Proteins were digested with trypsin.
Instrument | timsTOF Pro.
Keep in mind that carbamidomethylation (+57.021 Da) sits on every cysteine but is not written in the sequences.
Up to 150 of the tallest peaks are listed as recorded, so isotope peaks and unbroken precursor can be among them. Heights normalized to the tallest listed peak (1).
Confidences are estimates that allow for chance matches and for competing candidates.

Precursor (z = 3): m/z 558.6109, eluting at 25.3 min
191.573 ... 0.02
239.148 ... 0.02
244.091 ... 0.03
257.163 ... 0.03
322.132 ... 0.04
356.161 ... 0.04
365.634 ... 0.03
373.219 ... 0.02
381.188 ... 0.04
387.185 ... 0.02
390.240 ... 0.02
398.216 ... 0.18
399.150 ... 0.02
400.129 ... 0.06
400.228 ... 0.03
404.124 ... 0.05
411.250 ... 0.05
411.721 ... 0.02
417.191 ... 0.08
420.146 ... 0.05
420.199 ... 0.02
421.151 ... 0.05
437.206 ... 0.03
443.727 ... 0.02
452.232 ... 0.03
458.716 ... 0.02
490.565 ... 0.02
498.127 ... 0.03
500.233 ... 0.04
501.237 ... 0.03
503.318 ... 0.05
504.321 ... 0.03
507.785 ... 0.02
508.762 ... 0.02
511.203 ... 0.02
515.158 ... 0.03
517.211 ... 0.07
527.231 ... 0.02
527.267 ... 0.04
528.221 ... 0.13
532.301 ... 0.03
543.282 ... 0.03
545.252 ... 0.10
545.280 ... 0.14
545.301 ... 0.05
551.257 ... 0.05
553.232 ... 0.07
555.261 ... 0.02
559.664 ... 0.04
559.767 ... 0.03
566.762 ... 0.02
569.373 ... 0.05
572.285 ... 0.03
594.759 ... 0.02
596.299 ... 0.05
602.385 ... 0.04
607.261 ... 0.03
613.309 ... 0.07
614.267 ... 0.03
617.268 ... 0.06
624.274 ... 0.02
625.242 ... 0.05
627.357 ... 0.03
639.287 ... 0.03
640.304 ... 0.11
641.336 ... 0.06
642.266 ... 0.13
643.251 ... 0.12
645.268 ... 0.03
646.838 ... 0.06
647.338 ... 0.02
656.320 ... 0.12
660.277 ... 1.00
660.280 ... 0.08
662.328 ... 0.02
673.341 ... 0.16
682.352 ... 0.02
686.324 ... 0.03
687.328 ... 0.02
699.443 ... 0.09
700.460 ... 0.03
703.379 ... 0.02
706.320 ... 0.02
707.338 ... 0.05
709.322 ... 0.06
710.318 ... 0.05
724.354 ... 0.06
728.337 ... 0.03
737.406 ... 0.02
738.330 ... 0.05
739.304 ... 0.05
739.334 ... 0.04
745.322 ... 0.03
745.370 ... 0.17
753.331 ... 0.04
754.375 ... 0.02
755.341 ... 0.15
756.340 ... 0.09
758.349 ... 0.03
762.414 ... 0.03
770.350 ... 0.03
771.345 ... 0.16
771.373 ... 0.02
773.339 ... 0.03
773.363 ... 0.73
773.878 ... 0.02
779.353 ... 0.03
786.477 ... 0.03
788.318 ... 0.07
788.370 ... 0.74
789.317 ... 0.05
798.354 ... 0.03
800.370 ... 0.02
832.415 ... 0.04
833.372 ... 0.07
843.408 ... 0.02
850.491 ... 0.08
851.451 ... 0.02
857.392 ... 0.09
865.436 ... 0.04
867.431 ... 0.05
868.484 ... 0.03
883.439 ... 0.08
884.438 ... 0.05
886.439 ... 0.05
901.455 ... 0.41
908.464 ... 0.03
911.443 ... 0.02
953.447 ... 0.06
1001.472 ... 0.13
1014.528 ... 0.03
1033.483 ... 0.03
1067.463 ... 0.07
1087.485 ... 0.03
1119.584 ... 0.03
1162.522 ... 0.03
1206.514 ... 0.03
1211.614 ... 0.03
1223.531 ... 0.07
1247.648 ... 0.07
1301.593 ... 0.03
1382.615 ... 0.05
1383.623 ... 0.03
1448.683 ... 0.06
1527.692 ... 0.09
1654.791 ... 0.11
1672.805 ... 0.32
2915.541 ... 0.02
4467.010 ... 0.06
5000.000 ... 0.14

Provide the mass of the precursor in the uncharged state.
It is 1672.811 Da, since (m/z − 1.00728) × 3 gives that value.

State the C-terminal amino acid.
Lysine, written K.

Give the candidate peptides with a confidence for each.
1) KQCQDIIDQFHNK 0.99

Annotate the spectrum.
b(5)	660.277
y(6)	788.370
b(6)	773.363
y(7)	901.455
y(3)	398.216
a(6)	745.370
y(6)-17	771.345
y(5)	673.341
b(6)-18	755.341
y(4)	545.280
b(5)-18	642.266
b(4)-17	528.221
b(8)	1001.472
b(5)-17	643.251
y(5)-17	656.320
b(4)	545.252
b(6)-18 iso1	756.340
b(12)	1527.692
b(3)	417.191
y(7)-18	883.439
CQDI internal	517.211
y(11)(2+)	709.322
y(7)-18 iso1	884.438
b(11)(2+)	707.338
b(7)	886.439
CQD internal	404.124
b(5)-17(2+)	322.132
y(3)-17	381.188
y(6)-18	770.350
b(2)	257.163
y(8)	1014.528
QD internal	244.091
b(7)(2+)	443.727
b(6)(2+)	387.185
b(2)-18	239.148
b(4)-18	527.231

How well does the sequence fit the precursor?
The m/z should be 558.6070 in theory, so the error is +7.0 ppm.

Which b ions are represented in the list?
b2, b3, b4, b5, b6, b7, b8, b11 and b12.

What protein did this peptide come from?
RRM domain-containing protein (EDS130_LOCUS23626, A0A814U3E0, Adineta ricciae), residues 246 to 258 (not unique: other genes encoding it, 7).

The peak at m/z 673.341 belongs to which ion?
The ion y(5) accounts for m/z 673.341: the last 5 residues (QFHNK), charge 1+.